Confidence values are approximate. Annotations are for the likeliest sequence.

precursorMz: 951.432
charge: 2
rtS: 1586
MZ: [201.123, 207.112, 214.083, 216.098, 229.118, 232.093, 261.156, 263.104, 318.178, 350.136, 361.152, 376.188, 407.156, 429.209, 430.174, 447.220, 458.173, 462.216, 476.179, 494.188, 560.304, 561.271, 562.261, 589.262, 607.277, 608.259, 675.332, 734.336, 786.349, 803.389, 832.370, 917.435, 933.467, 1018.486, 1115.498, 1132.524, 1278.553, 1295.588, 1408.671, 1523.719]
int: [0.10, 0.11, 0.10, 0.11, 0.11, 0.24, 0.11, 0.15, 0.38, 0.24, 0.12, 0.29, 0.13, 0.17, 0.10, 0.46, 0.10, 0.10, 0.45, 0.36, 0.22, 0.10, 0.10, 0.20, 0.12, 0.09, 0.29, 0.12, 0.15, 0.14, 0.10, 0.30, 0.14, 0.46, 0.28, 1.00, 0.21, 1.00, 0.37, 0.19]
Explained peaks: 201.123 (int DL-CO), 214.083 (b3-H2O), 216.098 (int NT), 229.118 (int DL), 232.093 (b3), 261.156 (y2), 263.104 (int FD), 318.178 (y3), 350.136 (int SFD), 361.152 (b4-H2O), 376.188 (int FDL), 407.156 (int GSFD), 429.209 (y4-H2O), 447.220 (y4), 476.179 (b5-H2O), 494.188 (b5), 560.304 (y5), 589.262 (b6-H2O), 607.277 (b6), 675.332 (y6), 803.389 (y7), 917.435 (y8), 1018.486 (y9), 1115.498 (y10-NH3), 1132.524 (y10), 1278.553 (y11-NH3), 1295.588 (y11), 1408.671 (y12)
Interpretation: SGSFDLYNTNQDIEGNK
How sure: 99%
Calculated monoisotopic mass: 1900.8439 Da; Intensity explained: 85%; Bond coverage: 12 of 16; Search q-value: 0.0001

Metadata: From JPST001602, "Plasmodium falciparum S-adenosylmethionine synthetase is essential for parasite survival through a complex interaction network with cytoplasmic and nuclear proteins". Recorded for this sample: organism: Plasmodium falciparum; strain: NF54; extract: streptavidin pull-down of biotinylated proteins; method: nanoLC-MS/MS Orbitrap Exploris 480 DDA positive mode. Proteins were subjected to digestion with trypsin. Fragmentation by HCD.